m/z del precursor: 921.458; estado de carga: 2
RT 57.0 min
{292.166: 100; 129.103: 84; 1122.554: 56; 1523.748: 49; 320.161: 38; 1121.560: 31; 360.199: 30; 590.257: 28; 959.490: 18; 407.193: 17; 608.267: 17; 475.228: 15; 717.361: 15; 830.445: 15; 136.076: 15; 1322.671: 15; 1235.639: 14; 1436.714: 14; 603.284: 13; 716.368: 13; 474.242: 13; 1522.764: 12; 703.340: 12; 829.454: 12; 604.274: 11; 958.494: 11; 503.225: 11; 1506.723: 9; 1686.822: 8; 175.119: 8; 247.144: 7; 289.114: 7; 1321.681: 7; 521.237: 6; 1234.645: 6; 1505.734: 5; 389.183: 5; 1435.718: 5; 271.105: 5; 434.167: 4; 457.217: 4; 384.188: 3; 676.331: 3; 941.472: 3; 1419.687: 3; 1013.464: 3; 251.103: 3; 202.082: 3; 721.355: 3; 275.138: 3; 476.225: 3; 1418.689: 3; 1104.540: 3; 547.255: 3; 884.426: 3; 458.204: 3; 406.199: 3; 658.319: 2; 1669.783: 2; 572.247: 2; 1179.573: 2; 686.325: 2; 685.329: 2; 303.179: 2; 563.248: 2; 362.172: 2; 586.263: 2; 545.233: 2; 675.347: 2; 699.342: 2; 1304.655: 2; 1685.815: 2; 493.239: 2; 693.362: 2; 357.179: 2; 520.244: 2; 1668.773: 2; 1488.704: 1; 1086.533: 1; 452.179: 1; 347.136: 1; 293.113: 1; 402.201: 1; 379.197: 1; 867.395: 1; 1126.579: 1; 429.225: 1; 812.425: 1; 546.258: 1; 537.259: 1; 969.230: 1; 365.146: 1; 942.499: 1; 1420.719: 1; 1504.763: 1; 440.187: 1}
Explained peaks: [(175.119, "y1 +R"), (303.179, "y2 +Q"), (360.199, "y3 +G"), (474.242, "y4 +N"), (603.284, "y5 +E"), (716.368, "y6 +L"), (829.454, "y7 +L"), (958.494, "y8 +E"), (1121.560, "y9 +Y"), (1234.645, "y10 +I"), (1321.681, "y11 +S"), (1435.718, "y12 +N"), (1522.764, "y13 +S"), (1685.815, "y14 +Y"), (320.161, "b2 +[Carbamidomethyl]-VY"), (407.193, "b3 +S"), (521.237, "b4 +N"), (608.267, "b5 +S"), (721.355, "b6 +I"), (1013.464, "b8 +YE"), (457.217, "y4-NH3"), (586.263, "y5-NH3"), (699.342, "y6-NH3"), (812.425, "y7-NH3"), (941.472, "y8-NH3"), (1104.540, "y9-NH3"), (1304.655, "y11-NH3"), (1418.689, "y12-NH3"), (1505.734, "y13-NH3"), (389.183, "b3-H2O"), (503.225, "b4-H2O"), (590.257, "b5-H2O"), (703.340, "b6-H2O"), (867.395, "b7-NH3"), (129.103, "a1"), (292.166, "a2"), (379.197, "a3"), (493.239, "a4"), (693.362, "a6"), (202.082, "SN internal"), (251.103, "YS internal"), (271.105, "SNS-H2O internal"), (289.114, "SNS internal"), (293.113, "YE internal"), (347.136, "YSN-H2O internal"), (357.179, "LEN internal"), (365.146, "YSN internal"), (402.201, "SNSI internal"), (406.199, "IYE internal"), (452.179, "YSNS internal"), (136.076, "Y immonium"), (1419.687, "y12-NH3 isotope")]
Suggested sequence: [Carbamidomethyl]-VYSNSIYELLENGQR (0.85)
Molecular formula: C80H124N22O28
Theoretical neutral mass: 1840.8955 Da
Matched intensity: 65%
Protein match: Stimulator of interferon genes protein (STING1, Q86WV6)
Location: 239-253
Observed mass: 1840.901 Da

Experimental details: The sample originates from Homo sapiens. Digestion of the proteins employed trypsin. Setup: Q Exactive, HCD.